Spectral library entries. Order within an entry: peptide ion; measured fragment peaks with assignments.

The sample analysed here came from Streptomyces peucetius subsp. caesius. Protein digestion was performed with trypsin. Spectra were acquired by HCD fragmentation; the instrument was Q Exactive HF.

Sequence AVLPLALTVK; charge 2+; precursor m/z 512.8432
- 72.081 37 V immonium
- 74.061 4 T immonium
- 84.045 5
- 84.081 10 K-NH3 immonium
- 86.097 100 L/I immonium
- 101.071 3
- 102.055 5
- 120.081 23
- 127.087 3
- 129.103 12 y1-H2O
- 130.066 4
- 130.087 4 y1-NH3
- 143.105 2
- 143.118 85 a2
- 147.113 12 y1
- 159.091 3
- 169.097 2
- 169.133 4
- 171.113 98 b2
- 171.130 3
- 175.119 9
- 183.149 19 internal LP-CO
- 185.129 4 internal LA
- 185.165 2
- 197.128 4
- 199.180 3
- 201.123 5 internal TV
- 211.144 14 internal LP
- 227.211 4
- 228.196 5
- 229.118 4
- 239.175 6
- 242.147 2
- 242.186 4
- 244.165 4
- 246.182 2 y2
- 268.165 3
- 282.182 17 internal PLA
- 284.164 2
- 284.196 8 b3
- 301.519 5
- 331.199 3
- 344.145 7
- 347.229 12 y3
- 367.228 3
- 367.272 5
- 371.193 3
- 371.247 67 y7^2
- 381.248 2 b4
- 395.266 8 internal LPLA
- 427.787 3 y8^2
- 460.311 6 y4
- 464.288 4
- 478.303 11
- 496.312 9 internal PLALT
- 531.352 21 y5
- 533.285 3
- 557.304 4
- 577.373 7
- 595.378 3 internal PLALTV
- 644.435 16 y6
- 723.479 4 y7-H2O
- 741.486 59 y7
- 854.573 7 y8
Posterior probability: 99%

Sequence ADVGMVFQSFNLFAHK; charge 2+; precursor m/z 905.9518
- 129.102 14 y1-H2O
- 136.076 11
- 141.066 10
- 147.113 11 y1
- 159.091 9
- 161.075 10 internal GM-CO
- 169.097 10
- 169.133 12
- 175.119 24
- 187.071 9 b2
- 189.070 21 internal GM
- 197.092 10
- 197.130 13
- 203.122 12
- 209.104 20 internal AH
- 225.086 23
- 228.135 10 internal NL
- 243.116 17
- 266.161 28 y2-H2O
- 272.124 20 internal DVG
- 276.134 14 internal FQ
- 284.124 9
- 284.172 35 y2
- 286.139 13 b3
- 288.138 45 internal VGM
- 300.119 9
- 318.112 10
- 324.157 28
- 337.199 10 y3-H2O
- 343.162 45 b4
- 355.207 30 y3
- 359.212 11
- 375.131 14
- 397.207 21
- 398.204 54
- 403.164 15 internal DVGM
- 446.207 11 a5
- 456.192 12 b5-H2O
- 462.233 9 internal VFQS
- 474.201 45 b5
- 502.284 33 y4
- 573.271 25 b6
- 615.355 14 y5
- 729.404 17 y6
- 737.362 9
- 876.474 19 y7
- 897.442 9 precursor-NH3^2
- 945.479 10
- 963.510 53 y8
- 1074.549 35 y9-NH3
- 1075.532 19
- 1091.566 26 y9
- 1092.540 17
- 1110.530 11
- 1150.568 13
- 1179.646 10
- 1203.604 9
- 1220.625 10 y10-H2O
- 1222.603 11
- 1238.632 100 y10
- 1337.704 35 y11
- 1338.691 19
- 1396.712 13
- 1525.756 11 y13
Posterior probability: 99%

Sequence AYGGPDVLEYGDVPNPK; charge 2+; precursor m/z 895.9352
- 129.102 15 y1-H2O
- 136.076 38 Y immonium
- 147.113 9 y1
- 159.092 21
- 169.097 8
- 175.118 15
- 197.129 12 internal VP
- 207.113 26 a2
- 212.104 17 internal PN
- 213.087 36 internal PD
- 214.118 7
- 224.287 8
- 226.155 12 y2-H2O
- 230.114 10
- 232.141 7
- 235.107 11 b2
- 244.166 58 y2
- 270.107 16 internal GPD
- 278.113 6 internal YGG
- 283.142 6
- 300.155 8
- 301.507 6
- 309.118 6
- 311.171 6 internal VPN
- 312.154 20 internal PDV
- 327.130 23 internal GGPD
- 341.181 13 y3-NH3
- 349.151 7 b4
- 358.207 7 y3
- 369.180 15 internal GPDV
- 398.204 12
- 426.199 11 internal DVPN
- 438.234 18 y4-NH3
- 455.262 100 y4
- 497.238 6
- 515.231 10
- 543.220 12 b6-H2O
- 544.242 8
- 554.334 39 y5
- 586.806 8
- 619.125 15
- 632.297 8
- 642.292 9 b7-H2O
- 660.302 8 b7
- 726.379 31 y7
- 781.042 7
- 812.500 14
- 814.393 9
- 814.893 10
- 829.368 11
- 878.444 6
- 889.445 54 y8
- 947.497 37
- 961.475 10
- 1000.475 10 y9-H2O
- 1018.486 47 y9
- 1048.545 15
- 1119.572 16
- 1131.570 76 y10
- 1230.635 12 y11
- 1247.630 7
- 1304.662 18
- 1405.704 10
- 1442.718 7 y13
Posterior probability: 99%

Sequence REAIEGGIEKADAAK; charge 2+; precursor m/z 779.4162
- 129.102 59 y1-H2O
- 130.087 15 y1-NH3
- 147.113 37 y1
- 155.118 10
- 157.109 10
- 166.115 10
- 175.119 42
- 187.072 8 internal EG
- 216.098 21
- 218.149 33 y2
- 240.135 16
- 258.109 13 internal ADA
- 286.151 11 b2
- 287.137 20
- 289.188 70 y3
- 301.505 24
- 329.146 11 internal ADAA
- 331.223 9
- 357.188 9 b3
- 386.205 16 y4-H2O
- 404.215 38 y4
- 438.163 12
- 457.242 17 y5-H2O
- 470.274 21 b4
- 475.252 34 y5
- 520.281 9
- 520.782 10
- 568.811 24 b11-H2O^2
- 569.305 14 b11-NH3^2
- 577.813 22 b11^2
- 599.320 47 b5
- 603.349 18 y6
- 635.325 45 b12^2
- 648.333 13
- 656.343 12 b6
- 656.847 14
- 670.844 32 b13^2
- 692.371 14 y14-H2O^2
- 697.364 10 b14-H2O^2
- 706.362 39 b14^2
- 713.363 19 b7
- 715.378 64
- 716.393 10
- 721.276 15
- 732.391 8 y7
- 769.877 8
- 770.408 47 precursor-H2O^2
- 770.904 61 precursor-NH3^2
- 798.449 23 a8
- 808.921 13
- 826.440 59 b8
- 927.489 15 a9
- 938.471 9 b9-NH3
- 955.484 100 b9
- 959.512 17 y10
- 972.517 54
- 993.482 11
- 1083.588 33 b10
- 1094.536 15
- 1126.627 9 a11
- 1154.618 21 b11
- 1269.644 63 b12
- 1340.683 16 b13
- 1411.725 9 b14
Posterior probability: 99%

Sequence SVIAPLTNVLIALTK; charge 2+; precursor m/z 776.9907
- 120.081 7
- 129.103 9 y1-H2O
- 136.076 6
- 141.103 5
- 147.113 6 y1
- 157.134 12
- 159.113 72 a2
- 169.098 7 b2-H2O
- 169.134 8
- 175.119 9
- 183.150 28 internal PL-CO
- 185.129 14
- 187.108 100 b2
- 187.145 7
- 197.129 9
- 211.145 16 internal PL
- 227.103 7
- 240.135 10
- 248.160 14 y2
- 255.171 24
- 282.182 10 b3-H2O
- 294.182 6 internal PLT-H2O
- 300.192 84 b3
- 301.526 8
- 312.191 12 internal PLT
- 315.167 5 internal TNV
- 327.203 6 internal NVL
- 340.187 6
- 343.234 7 y3-H2O
- 353.218 5 b4-H2O
- 361.246 5 y3
- 371.231 15 b4
- 426.235 7 internal PLTN
- 428.250 6 internal LTNV
- 432.282 18 y4
- 444.294 11
- 525.304 20 internal PLTNV
- 545.367 10 y5
- 552.267 6
- 557.376 7
- 582.871 7 y11-H2O^2
- 591.877 19 y11^2
- 596.340 5
- 627.396 6 y12^2
- 638.390 17 internal PLTNVL
- 658.448 17 y6
- 686.420 10
- 709.422 8
- 751.465 12
- 757.516 6 y7
- 805.480 6
- 815.463 19
- 822.511 17
- 867.006 8
- 871.565 14 y8
- 928.544 7
- 935.601 5
- 972.610 30 y9
- 1029.597 14
- 1085.701 11 y10
- 1142.673 7
- 1182.748 68 y11
- 1253.782 15 y12
- 1338.788 7
Posterior probability: 99%

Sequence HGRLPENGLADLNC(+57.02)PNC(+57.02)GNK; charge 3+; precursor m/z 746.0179
- 175.119 24
- 186.087 10
- 201.125 11
- 212.104 10 internal PN
- 224.985 12
- 226.119 8
- 228.135 9 internal LN
- 254.163 6
- 275.083 7 internal NC(+57.02)
- 285.158 6 internal NGL
- 290.099 9
- 301.514 7
- 318.179 9 y3
- 329.195 30
- 372.136 9 internal NC(+57.02)P
- 401.290 7
- 402.711 12 b7^2
- 415.221 7
- 417.220 6
- 422.215 9 b8-H2O^2
- 431.220 75 b8^2
- 447.253 8 b4-NH3
- 464.275 11 b4
- 464.762 6
- 465.258 11
- 473.765 45
- 478.210 16 y4
- 487.762 28 b9^2
- 518.284 12
- 523.281 28 b10^2
- 523.789 10
- 572.287 9 b11-NH3^2
- 580.795 80 b11^2
- 581.843 26
- 582.341 100
- 592.253 10 y5
- 613.308 7
- 672.275 9 y6-NH3
- 685.853 7 b13-NH3^2
- 689.304 72 y6
- 690.317 17
- 694.355 18 b13^2
- 727.394 11
- 728.395 16
- 732.378 7
- 804.418 8 b7
- 829.434 27
- 832.317 8 y7-NH3
- 849.332 24 y7
- 861.432 34 b8
- 874.462 7
- 892.501 10
- 910.526 11
- 946.527 13 a9
- 963.373 35 y8
- 964.390 14
- 974.528 13 b9
- 1073.525 7
- 1076.468 9 y9
- 1160.580 29 b11
- 1161.604 11
- 1191.503 19 y10
- 1262.530 20 y11
- 1273.673 7 b12
Posterior probability: 99%